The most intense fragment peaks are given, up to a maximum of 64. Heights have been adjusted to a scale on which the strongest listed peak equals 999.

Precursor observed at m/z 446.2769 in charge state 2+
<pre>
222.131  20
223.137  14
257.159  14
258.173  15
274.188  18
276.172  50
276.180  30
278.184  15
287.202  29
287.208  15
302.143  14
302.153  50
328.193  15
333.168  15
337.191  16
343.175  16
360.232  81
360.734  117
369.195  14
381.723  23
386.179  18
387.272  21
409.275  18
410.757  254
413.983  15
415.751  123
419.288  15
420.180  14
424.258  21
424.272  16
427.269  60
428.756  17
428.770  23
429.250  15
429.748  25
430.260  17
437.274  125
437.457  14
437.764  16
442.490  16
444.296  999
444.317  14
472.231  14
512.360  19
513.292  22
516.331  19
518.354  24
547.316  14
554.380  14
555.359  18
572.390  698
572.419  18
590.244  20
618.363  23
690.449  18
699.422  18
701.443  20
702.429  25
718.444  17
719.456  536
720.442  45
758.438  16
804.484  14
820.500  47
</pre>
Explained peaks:
y2: 274.188
y3: 387.272
y4: 444.296
y5: 572.390
y6: 719.456
y6 2+: 360.232
y7: 820.500
y7 2+: 410.757
b6: 618.363
y2-NH3: 257.159
y4-NH3: 427.269
y5-NH3: 555.359
y5-NH3 2+: 278.184
y6-NH3: 702.429
b3-H2O: 302.153
b7-H2O: 699.422
precursor-H2O 2+: 437.274
precursor-NH3 2+: 437.764
FK internal: 276.172
Rank 1: ATFKGIVR (99%)
Mass error: +6.1 ppm | Intensity explained: 75% | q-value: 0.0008 | Species: Mus musculus | Precursor neutral mass: 890.539 Da | Residues whose order the peaks leave open: V7-R8

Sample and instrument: Taxon: Mus musculus. Conditions of this sample: material: liver; extract: endogenous peptide extract. Digestion protocol: none (no protease). Source instrument: timsTOF HT.